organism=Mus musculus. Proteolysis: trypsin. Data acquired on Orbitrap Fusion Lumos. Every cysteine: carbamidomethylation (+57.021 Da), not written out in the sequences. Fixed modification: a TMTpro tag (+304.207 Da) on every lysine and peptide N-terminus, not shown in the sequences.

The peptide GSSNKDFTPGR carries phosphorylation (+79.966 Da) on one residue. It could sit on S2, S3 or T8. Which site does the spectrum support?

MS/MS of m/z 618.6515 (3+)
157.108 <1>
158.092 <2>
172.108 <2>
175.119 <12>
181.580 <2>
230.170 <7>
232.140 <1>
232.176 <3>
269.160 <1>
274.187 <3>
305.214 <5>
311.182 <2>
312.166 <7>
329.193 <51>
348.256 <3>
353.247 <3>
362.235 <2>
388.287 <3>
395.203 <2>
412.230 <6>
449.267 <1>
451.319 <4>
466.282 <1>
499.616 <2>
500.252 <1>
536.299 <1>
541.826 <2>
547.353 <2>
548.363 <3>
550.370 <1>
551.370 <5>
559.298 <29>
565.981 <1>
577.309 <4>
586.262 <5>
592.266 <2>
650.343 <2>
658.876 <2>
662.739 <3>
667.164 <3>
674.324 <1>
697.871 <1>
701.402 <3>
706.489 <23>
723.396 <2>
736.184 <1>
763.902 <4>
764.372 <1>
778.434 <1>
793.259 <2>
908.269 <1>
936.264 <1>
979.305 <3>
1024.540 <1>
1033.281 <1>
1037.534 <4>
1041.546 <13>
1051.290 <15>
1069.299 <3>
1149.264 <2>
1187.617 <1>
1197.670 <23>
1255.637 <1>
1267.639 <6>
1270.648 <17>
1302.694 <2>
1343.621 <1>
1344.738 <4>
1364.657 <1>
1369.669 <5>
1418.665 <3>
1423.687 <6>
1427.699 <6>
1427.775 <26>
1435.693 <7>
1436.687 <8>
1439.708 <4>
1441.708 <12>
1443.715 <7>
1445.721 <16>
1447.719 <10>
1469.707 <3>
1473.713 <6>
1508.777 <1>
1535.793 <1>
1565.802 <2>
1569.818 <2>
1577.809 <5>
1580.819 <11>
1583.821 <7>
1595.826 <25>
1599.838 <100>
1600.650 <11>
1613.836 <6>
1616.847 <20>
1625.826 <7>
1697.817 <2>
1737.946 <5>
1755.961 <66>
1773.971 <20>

Modification at T8 explains b5++ at 541.826, b6 at 1197.670 and b7 at 1344.738; modification at S3 does not. Localization to T8 is in line with b5++ at 541.826, b6 at 1197.670 and b7 at 1344.738; localization to S2 is not. The location is T8: GSSNKDFT(ph)PGR.

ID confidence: 0.99
Explained peaks: y1 +R (175.119); y2 +G (232.140); y3 +P (329.193); b1 +G (362.235); b2 +S (449.267); b3 +S (536.299); b4 +N (650.343); b5++ +K (541.826); b6 +D (1197.670); b7 +F (1344.738); y1-H2O (157.108); y1-NH3 (158.092); y3-H2O (311.182); y3-NH3 (312.166); y4-H3PO4 (412.230); y5-H3PO4 (559.298); y6-H3PO4 (674.324); y10-H3PO4++ (697.871); b8-H3PO4 (1427.775); tag ion (305.214)